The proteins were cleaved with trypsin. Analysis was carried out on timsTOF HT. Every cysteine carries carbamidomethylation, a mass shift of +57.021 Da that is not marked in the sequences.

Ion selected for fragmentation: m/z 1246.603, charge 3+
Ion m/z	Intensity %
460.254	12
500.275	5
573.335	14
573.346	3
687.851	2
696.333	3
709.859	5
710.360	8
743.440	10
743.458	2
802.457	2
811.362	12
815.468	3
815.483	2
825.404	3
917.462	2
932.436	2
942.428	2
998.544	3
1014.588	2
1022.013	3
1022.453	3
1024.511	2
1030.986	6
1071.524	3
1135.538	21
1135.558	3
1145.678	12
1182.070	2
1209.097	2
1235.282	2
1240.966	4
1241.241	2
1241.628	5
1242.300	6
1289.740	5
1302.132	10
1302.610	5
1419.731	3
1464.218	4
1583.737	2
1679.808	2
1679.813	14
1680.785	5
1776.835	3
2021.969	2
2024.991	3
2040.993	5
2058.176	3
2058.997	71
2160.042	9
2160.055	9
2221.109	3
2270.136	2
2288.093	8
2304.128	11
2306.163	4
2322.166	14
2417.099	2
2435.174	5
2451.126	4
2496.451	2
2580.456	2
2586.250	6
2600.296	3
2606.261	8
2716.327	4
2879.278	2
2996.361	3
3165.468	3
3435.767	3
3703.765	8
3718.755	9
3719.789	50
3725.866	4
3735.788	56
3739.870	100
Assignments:
460.254  y4
573.335  y5 +I
743.440  y7 +GI
687.851  y13²⁺
825.404  y15²⁺ +GW(diox)
2058.997  y19
2160.042  y20 +T
2288.093  y21 +Q
2435.174  y22 +F
1302.132  y24²⁺ +PA
2716.327  y25 +L
1464.218  y27²⁺ +PN
696.333  b6
811.362  b7 +D
1022.453  b9 +PN
1135.538  b10 +L
1679.808  b15
1776.835  b16 +P
2451.126  b22
3165.468  b29
2040.993  y19-H2O
1071.524  y20-H2O²⁺
1209.097  y22-H2O²⁺
2586.250  y24-NH3
Call: TYGFLNDPNLPAFQTPPSQGW(diox)STADWAGIIGDIR - very low, 30%; alternatively TYGFLNDPNLPAFQTPPSQGWSTADW(diox)AGIIGDIR - very low, 5%
Observed mass: 3736.787 Da